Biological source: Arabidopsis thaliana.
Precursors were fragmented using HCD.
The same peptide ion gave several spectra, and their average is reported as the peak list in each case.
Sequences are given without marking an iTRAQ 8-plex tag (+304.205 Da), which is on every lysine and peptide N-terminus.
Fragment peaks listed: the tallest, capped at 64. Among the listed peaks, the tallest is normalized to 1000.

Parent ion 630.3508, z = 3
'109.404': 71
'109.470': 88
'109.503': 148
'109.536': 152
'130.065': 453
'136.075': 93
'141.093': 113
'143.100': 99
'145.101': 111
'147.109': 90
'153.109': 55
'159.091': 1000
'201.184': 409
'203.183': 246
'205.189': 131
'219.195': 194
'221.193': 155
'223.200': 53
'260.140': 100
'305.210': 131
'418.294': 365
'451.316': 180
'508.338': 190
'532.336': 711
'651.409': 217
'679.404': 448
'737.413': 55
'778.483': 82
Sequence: INFVTWSNDGK
Certainty: 0.99
Modified residues: only the fixed ones | Chemical formula: C72[13C]14H133N21[15N]2O24
Annotation: imm W (159.091), cleaved tag (305.210), b1 (418.294), y1 (451.316), y2 (508.338), b2 (532.336), a3 (651.409), b3 (679.404), y4 (737.413)